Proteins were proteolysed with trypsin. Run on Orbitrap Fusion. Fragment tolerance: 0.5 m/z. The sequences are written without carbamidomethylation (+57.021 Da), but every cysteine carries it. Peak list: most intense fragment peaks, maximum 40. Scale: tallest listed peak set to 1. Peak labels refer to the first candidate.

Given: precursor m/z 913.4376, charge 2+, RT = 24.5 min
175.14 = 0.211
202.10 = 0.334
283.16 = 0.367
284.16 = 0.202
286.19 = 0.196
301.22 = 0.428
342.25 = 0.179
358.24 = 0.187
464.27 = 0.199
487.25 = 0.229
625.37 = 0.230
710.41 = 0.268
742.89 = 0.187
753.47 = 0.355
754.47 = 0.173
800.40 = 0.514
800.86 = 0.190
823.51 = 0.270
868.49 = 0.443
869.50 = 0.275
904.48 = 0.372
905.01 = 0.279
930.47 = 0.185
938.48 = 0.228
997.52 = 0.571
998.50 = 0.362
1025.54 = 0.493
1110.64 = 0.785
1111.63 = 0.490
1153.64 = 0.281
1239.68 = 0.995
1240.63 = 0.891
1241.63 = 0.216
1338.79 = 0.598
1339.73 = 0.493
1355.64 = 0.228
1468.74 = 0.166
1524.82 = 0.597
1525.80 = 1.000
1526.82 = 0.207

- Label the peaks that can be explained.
  800.40 is y13(2+), 1025.54 is y8, 904.48 is parent-H2O(2+), 1153.64 is y9, 823.51 is y6, 710.41 is y5, 938.48 is y7, 1355.64 is y11, 175.14 is y1, 464.27 is y3, 286.19 is y2-H2O, 742.89 is y12(2+), 342.25 is b3

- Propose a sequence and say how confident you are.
  LLDESDKSDIFVCER 99%

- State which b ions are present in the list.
  b3.

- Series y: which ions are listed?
  y1, y3, y5, y6, y7, y8, y9, y11, y12 and y13.

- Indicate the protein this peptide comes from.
  DNA-directed RNA polymerase subunit beta (Nmar_0347, A9A459), residues 1045 to 1059.